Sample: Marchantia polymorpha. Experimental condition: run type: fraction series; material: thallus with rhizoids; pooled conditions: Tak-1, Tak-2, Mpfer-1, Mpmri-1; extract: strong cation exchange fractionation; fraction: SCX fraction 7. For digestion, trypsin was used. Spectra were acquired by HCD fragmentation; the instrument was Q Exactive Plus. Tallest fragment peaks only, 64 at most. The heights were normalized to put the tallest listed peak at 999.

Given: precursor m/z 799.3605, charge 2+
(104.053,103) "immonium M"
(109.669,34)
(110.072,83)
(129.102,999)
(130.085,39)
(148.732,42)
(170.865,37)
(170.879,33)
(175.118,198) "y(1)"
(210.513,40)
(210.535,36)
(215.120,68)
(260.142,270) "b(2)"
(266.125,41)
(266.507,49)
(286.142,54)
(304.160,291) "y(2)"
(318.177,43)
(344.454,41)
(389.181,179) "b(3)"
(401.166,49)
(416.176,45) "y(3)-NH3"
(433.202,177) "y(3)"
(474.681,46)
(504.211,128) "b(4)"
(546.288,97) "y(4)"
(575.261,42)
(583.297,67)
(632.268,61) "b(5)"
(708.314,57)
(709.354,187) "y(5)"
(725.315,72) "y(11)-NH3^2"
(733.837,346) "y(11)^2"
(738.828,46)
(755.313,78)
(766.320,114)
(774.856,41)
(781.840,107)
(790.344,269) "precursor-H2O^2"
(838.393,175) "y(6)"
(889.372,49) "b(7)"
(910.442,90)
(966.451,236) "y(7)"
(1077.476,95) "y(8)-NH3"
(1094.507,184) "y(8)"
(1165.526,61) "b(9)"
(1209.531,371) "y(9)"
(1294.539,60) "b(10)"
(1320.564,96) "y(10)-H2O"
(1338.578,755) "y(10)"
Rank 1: MKEDQQEYLEER
Reliability: very high
Close rivals: nothing close
Mods: none; Chemical formula: C66H104N18O26S; Mass error: -1.6 ppm; Matched intensity: 65%; Bonds covered: 11 of 11; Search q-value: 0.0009; Measured neutral mass: 1596.706 Da; Peptide ends: one end was not made by the enzyme